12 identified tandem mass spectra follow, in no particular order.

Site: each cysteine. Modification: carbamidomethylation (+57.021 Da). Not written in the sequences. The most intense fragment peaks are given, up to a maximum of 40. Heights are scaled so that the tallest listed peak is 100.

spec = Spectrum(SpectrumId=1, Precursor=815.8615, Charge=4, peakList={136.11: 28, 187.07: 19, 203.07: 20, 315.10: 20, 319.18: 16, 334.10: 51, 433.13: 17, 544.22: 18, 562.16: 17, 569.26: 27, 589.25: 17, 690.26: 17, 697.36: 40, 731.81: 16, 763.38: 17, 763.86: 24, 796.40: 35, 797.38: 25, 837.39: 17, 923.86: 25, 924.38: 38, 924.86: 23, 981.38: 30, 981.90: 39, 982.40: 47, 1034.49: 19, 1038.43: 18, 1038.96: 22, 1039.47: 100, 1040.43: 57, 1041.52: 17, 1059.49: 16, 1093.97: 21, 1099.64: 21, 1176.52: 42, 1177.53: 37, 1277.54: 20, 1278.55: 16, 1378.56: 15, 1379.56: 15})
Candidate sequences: {"SDMVEYFGEQLDGYTFTTHGWVQSYGSR": 0.99}
Fragment matches: 319.18 y3, 569.26 y5, 697.36 y6, 796.40 y7, 982.40 y8, 1039.47 y9, 1176.52 y10, 589.25 y10²⁺, 1277.54 y11, 1378.56 y12, 763.86 y13²⁺, 924.38 y16²⁺, 981.90 y17²⁺, 1038.43 y18²⁺, 203.07 b2, 334.10 b3, 433.13 b4, 562.16 b5, 544.22 b5-H2O, 136.11 imm(Y), 1040.43 y9+i, 1177.53 y10+i, 1278.55 y11+i, 1379.56 y12+i

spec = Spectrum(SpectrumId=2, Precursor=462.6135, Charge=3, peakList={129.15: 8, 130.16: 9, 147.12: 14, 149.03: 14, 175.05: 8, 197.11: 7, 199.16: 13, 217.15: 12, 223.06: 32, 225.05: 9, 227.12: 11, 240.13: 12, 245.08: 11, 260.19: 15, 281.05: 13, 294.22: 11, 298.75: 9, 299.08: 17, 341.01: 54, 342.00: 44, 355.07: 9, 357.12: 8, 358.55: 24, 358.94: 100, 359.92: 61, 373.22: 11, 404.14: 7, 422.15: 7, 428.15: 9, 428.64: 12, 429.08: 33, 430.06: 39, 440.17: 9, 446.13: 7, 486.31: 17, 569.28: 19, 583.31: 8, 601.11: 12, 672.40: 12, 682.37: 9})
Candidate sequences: {"DEVKEISVILLK": 0.90}
Fragment matches: 147.12 y1, 260.19 y2, 373.22 y3, 486.31 y4, 672.40 y6, 245.08 b2, 601.11 b5, 583.31 b5-H2O

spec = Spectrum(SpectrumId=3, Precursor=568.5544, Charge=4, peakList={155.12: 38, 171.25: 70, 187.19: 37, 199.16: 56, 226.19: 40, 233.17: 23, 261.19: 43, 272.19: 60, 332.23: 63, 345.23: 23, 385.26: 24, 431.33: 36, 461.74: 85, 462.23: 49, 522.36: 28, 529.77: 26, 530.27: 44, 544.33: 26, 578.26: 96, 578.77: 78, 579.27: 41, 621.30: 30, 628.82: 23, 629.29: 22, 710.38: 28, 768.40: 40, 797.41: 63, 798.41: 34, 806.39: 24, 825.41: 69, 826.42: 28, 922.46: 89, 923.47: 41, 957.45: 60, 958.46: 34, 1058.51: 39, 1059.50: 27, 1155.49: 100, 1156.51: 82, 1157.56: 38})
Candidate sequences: {"VVLFALPGAFTPTCSSTHLPR": 0.99}
Fragment matches: 272.19 y2, 385.26 y3, 522.36 y4, 710.38 y6, 797.41 y7, 957.45 y8, 1058.51 y9, 529.77 y9²⁺, 1155.49 y10, 578.26 y10²⁺, 628.82 y11²⁺, 199.16 b2, 530.27 b5, 825.41 b16²⁺, 171.25 a2, 806.39 y15-NH3²⁺ or y15-H2O²⁺, 798.41 y7+i, 958.46 y8+i, 1059.50 y9+i, 1156.51 y10+i

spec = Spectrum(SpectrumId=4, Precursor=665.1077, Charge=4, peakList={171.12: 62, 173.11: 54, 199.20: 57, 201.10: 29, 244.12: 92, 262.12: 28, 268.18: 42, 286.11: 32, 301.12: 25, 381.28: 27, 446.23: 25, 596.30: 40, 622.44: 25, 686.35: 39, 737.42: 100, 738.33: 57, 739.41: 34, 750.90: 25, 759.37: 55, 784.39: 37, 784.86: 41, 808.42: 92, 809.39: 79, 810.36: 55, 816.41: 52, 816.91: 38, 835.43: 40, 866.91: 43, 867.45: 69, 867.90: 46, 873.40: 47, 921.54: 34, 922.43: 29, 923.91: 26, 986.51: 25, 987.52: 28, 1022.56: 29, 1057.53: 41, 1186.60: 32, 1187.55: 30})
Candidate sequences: {"VVSIIGDGALTGGM(ox)ALEAINHAGHLPK": 0.99}
Fragment matches: 244.12 y2, 622.44 y6, 759.37 y7, 873.40 y8, 986.51 y9, 1057.53 y10, 1186.60 y11, 686.35 y13²⁺, 816.41 y16²⁺, 866.91 y17²⁺, 923.91 y18²⁺, 987.52 y20²⁺, 199.20 b2, 286.11 b3, 381.28 b4-H2O, 171.12 a2

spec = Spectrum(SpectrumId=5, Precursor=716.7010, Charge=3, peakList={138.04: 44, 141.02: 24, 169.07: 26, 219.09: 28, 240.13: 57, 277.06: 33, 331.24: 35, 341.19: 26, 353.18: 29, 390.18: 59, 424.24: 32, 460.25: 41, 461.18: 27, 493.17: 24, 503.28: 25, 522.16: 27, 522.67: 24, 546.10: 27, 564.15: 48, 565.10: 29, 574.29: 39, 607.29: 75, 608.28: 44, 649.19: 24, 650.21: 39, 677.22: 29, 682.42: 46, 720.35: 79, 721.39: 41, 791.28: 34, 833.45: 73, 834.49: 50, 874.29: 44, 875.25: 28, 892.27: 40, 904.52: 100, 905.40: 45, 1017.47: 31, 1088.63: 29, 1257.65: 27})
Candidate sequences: {"AM(ox)DDDINTPAALAILFELAK": 0.99}
Fragment matches: 331.24 y3, 460.25 y4, 607.29 y5, 720.35 y6, 833.45 y7, 904.52 y8, 1017.47 y9, 1088.63 y10, 219.09 b2, 564.15 b5, 677.22 b6, 791.28 b7, 892.27 b8, 546.10 b5-H2O, 874.29 b8-H2O, 522.16 b10-H2O²⁺ or b10-NH3²⁺, 649.19 a6 or b13-H2O²⁺, 721.39 y6+i, 834.49 y7+i, 905.40 y8+i

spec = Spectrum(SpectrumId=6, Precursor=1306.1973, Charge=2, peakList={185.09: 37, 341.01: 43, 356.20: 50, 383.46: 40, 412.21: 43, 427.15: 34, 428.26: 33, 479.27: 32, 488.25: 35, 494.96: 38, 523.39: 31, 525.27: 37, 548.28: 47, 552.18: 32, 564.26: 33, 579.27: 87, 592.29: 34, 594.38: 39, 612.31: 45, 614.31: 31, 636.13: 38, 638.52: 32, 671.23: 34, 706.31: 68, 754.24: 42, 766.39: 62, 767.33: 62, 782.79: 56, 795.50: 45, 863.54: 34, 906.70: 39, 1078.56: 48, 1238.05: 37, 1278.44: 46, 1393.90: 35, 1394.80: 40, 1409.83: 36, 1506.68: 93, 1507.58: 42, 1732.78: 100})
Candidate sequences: {"ALLQNPEILILDEATSALDTVSER": 0.90}
Fragment matches: 706.31 y6, 1078.56 y10, 1278.44 y12, 1506.68 y14, 1732.78 y16, 185.09 b2, 766.39 b7, 1507.58 y14+i

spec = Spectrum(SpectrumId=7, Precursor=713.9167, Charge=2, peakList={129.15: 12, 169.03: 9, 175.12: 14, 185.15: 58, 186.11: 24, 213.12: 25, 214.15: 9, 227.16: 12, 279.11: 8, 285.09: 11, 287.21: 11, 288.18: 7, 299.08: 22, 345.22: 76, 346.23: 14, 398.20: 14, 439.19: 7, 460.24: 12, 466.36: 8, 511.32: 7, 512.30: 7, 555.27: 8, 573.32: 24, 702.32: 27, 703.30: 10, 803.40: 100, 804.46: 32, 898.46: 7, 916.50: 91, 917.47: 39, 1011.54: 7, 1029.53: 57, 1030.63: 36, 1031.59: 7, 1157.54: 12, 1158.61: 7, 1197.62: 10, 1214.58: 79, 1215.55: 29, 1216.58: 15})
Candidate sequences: {"LVGQLLTELDGLR": 0.99}
Fragment matches: 175.12 y1, 288.18 y2, 345.22 y3, 460.24 y4, 573.32 y5, 702.32 y6, 803.40 y7, 916.50 y8, 1029.53 y9, 1157.54 y10, 1214.58 y11, 213.12 b2, 398.20 b4, 511.32 b5, 555.27 y5-H2O, 898.46 y8-H2O, 1011.54 y9-H2O, 1197.62 y11-NH3, 185.15 a2, 703.30 y6+i, 804.46 y7+i, 917.47 y8+i, 1030.63 y9+i, 1158.61 y10+i, 1215.55 y11+i

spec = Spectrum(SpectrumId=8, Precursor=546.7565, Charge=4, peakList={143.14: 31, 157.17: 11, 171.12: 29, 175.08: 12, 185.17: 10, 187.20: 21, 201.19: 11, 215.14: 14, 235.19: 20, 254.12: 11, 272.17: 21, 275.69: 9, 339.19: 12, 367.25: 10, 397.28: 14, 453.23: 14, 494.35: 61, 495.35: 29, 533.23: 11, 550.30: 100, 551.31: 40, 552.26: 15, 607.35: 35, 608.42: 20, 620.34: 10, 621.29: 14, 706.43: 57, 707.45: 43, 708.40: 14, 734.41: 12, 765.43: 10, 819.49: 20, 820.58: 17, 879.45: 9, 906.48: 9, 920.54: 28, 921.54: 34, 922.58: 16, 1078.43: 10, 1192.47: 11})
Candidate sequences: {"GGLDFTKDDENINSQPFMR": 0.99}
Fragment matches: 175.08 y1, 453.23 y3, 550.30 y4, 275.69 y4²⁺, 765.43 y6, 879.45 y7, 921.54 y15²⁺, 1078.43 b10, 1192.47 b11, 157.17 y1-H2O, 533.23 y4-NH3, 551.31 y4+i

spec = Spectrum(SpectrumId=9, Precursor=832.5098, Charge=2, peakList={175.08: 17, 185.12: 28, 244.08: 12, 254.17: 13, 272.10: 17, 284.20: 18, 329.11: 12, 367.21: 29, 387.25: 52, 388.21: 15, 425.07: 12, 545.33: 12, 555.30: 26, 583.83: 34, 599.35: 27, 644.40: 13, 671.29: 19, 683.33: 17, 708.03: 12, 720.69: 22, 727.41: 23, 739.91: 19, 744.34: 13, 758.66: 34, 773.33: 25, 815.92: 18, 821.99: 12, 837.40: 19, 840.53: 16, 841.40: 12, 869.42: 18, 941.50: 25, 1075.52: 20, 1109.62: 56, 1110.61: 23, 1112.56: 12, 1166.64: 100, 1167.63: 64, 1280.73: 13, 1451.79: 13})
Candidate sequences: {"IVATIGPATIKPDVLR": 0.99}
Fragment matches: 175.08 y1, 387.25 y3, 599.35 y5, 727.41 y6, 840.53 y7, 941.50 y8, 1109.62 y10, 1166.64 y11, 583.83 y11²⁺, 1451.79 y14, 284.20 b3, 555.30 b6, 367.21 b4-H2O, 185.12 a2, 388.21 y3+i, 1110.61 y10+i, 1167.63 y11+i

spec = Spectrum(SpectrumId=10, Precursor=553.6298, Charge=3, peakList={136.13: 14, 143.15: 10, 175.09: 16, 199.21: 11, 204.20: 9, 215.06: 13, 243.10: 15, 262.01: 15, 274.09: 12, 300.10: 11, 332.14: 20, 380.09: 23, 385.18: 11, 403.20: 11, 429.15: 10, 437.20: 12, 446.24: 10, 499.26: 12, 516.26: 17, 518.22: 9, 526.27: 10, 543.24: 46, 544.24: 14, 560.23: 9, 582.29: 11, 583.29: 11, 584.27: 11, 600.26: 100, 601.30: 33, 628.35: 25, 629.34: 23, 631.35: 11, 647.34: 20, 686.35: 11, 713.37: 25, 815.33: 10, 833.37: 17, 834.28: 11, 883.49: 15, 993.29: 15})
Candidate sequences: {"IESGEIFGLLGPNGAGK": 0.99}
Fragment matches: 204.20 y2, 332.14 y4, 446.24 y5, 543.24 y6, 600.26 y7, 713.37 y8, 883.49 y10, 243.10 b2, 833.37 b8, 429.15 y5-NH3, 526.27 y6-NH3, 582.29 y7-H2O, 815.33 b8-H2O, 215.06 a2, 516.26 b5 or y11²⁺, 544.24 y6+i, 601.30 y7+i, 834.28 b8+i

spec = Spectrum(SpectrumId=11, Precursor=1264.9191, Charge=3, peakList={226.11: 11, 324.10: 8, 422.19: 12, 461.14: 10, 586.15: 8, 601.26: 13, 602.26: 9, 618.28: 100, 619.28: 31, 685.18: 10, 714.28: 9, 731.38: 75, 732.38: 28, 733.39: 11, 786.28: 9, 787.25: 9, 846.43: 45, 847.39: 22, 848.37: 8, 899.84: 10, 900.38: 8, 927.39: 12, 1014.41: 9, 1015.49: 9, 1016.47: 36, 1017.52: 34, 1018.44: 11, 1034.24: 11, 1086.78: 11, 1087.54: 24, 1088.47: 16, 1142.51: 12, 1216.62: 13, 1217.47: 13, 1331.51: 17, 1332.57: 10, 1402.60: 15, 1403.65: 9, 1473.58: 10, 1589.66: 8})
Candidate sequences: {"NKPPEM(ox)DVTIDVDEDTYILDAADEAGIDLPVSCR": 0.90}
Fragment matches: 422.19 y3, 618.28 y5, 731.38 y6, 846.43 y7, 1016.47 y9, 1087.54 y10, 1216.62 y11, 1331.51 y12, 1402.60 y13, 1473.58 y14, 927.39 b8, 601.26 y5-NH3, 714.28 y6-NH3, 226.11 b2-NH3, 619.28 y5+i, 732.38 y6+i, 847.39 y7+i, 1088.47 y10+i, 1217.47 y11+i, 1332.57 y12+i, 1403.65 y13+i

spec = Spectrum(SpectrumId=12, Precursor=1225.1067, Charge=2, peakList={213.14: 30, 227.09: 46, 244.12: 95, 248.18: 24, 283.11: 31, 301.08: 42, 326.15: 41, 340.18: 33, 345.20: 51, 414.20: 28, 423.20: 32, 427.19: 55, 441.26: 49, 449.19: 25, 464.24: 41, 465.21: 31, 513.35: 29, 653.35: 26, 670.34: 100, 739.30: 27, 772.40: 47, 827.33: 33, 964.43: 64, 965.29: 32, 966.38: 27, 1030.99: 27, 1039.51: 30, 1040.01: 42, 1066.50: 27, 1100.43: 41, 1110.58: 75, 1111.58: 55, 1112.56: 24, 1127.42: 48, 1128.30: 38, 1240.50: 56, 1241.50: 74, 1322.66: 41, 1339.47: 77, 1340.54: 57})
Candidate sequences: {"WFDTNYHYLVPEITPDITPK": 0.90}
Fragment matches: 244.12 y2, 345.20 y3, 670.34 y6, 1110.58 y10, 1322.66 y12, 449.19 b3, 827.33 b6, 964.43 b7, 1127.42 b8, 1240.50 b9, 1339.47 b10, 653.35 y6-NH3, 965.29 b7+i, 1111.58 y10+i, 1128.30 b8+i, 1340.54 b10+i

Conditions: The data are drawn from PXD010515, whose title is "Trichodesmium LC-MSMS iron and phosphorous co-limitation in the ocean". The origin of the sample is Trichodesmium erythraeum IMS101. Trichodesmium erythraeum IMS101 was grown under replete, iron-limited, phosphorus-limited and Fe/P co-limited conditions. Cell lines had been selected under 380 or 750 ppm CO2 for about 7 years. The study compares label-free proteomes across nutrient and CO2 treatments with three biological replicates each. Sample conditions: strain: IMS101. Enzymatic digestion was performed using trypsin. Instrument: Orbitrap Fusion. Fragment masses are of low resolution, good to about 0.5 m/z.